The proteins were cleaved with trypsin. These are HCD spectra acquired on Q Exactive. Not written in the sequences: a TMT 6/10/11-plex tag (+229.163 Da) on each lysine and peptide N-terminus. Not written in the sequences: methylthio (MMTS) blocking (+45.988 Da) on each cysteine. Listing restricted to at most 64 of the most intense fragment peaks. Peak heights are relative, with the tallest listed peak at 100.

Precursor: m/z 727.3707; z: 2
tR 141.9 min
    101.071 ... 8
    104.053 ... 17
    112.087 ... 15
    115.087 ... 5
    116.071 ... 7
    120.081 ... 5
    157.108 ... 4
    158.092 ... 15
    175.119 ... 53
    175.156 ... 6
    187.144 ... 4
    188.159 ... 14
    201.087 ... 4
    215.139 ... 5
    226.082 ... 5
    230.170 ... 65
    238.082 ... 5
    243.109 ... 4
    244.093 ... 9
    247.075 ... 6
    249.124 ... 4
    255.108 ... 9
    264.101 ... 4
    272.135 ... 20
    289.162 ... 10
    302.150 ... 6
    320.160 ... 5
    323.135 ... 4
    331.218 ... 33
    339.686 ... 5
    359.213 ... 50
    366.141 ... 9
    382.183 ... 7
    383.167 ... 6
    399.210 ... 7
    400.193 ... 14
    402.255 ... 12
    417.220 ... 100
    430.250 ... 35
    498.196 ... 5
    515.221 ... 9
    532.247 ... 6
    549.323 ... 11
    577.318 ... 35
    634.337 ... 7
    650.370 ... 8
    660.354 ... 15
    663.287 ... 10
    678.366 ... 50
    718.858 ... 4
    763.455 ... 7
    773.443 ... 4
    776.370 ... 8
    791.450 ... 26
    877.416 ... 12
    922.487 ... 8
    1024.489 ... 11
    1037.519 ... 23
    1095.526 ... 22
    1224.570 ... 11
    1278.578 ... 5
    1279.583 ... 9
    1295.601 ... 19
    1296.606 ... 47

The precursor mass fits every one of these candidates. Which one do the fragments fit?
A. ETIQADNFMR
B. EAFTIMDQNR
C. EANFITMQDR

EAFTIMDQNR, choice B. The b and y ion matches total 3 for A, 16 for B and 5 for C.

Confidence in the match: high
Peak annotations: y3 (417.220); cleaved tag (230.170); y1 (175.119); b1 (359.213); b4 (678.366); b3 (577.318); b2 (430.250); a1 (331.218); b5 (791.450); b7 (1037.519); y9 (1095.526); y2-NH3 (272.135); immonium M (104.053); b4-H2O (660.354); immonium R-NH3 (112.087); y1-NH3 (158.092); y3-NH3 (400.193); a2 (402.255); y7 (877.416); y8 (1024.489); a3 (549.323); y5 (663.287); y2 (289.162); DQ internal (244.093); y4-NH3 (515.221); immonium Q (101.071); b6 (922.487); a4 (650.370); y6 (776.370); a5 (763.455); y3-H2O (399.210); AFT-H2O internal (302.150); y4 (532.247); MD internal (247.075); immonium F (120.081); TI internal (215.139); AFT internal (320.160); precursor-NH3 2+ (718.858); b5-H2O (773.443); QN internal (243.109); y1-H2O (157.108); TI-CO internal (187.144); FT internal (249.124)